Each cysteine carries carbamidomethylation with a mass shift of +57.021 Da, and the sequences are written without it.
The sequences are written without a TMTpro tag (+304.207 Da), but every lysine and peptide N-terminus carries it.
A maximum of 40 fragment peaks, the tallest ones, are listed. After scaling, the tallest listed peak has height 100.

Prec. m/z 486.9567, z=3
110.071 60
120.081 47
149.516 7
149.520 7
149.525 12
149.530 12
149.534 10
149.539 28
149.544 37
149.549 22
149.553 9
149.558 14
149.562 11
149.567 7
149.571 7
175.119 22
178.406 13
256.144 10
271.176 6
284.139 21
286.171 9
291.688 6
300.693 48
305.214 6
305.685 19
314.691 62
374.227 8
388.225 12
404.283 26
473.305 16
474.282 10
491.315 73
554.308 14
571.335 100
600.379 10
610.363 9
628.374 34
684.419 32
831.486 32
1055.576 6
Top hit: VSHFLPWIR
ID confidence: almost certain
PTMs: only the fixed ones
Molecular formula: C65[13C]7H108N16[15N]2O14
Monoisotopic mass: 1457.8468 Da
Mass error: +1.0 ppm
Cleavages seen: 7 of 8
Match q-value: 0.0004
From protein: Urokinase-type plasminogen activator (PLAU, P00749)
Position in protein: 412-420
Species: Homo sapiens
Observed mass: 1457.848 Da
Assigned peaks: 110.07 = imm H, 120.08 = imm F, 175.12 = y1, 256.14 = PW-CO internal, 271.18 = y2-NH3, 284.14 = PW internal, 286.17 = y4++, 305.21 = cleaved tag, 305.69 = b3-H2O++, 314.69 = b3++, 388.23 = b4++, 404.28 = b1, 473.31 = b2-H2O, 474.28 = y3, 491.32 = b2, 554.31 = y4-NH3, 571.34 = y4, 600.38 = a3, 610.36 = b3-H2O, 628.37 = b3, 684.42 = y5, 831.49 = y6, 1055.58 = y8

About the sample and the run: Biological source: Homo sapiens. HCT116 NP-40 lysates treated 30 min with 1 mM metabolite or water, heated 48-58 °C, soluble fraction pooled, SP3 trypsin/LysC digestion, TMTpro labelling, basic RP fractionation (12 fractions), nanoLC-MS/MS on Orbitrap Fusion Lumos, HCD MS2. Recorded for this sample: strain: HCT116; material: cell lysate; extract: soluble fraction after 48-58 °C heat gradient; multiplexed treatments: water control, O-acetyl-ADP-ribose, ADP-ribose, nicotinamide, NAD, AMP (1 mM each). The sample was digested using trypsin. Instrument used: Orbitrap Fusion Lumos. Fragmentation used: HCD.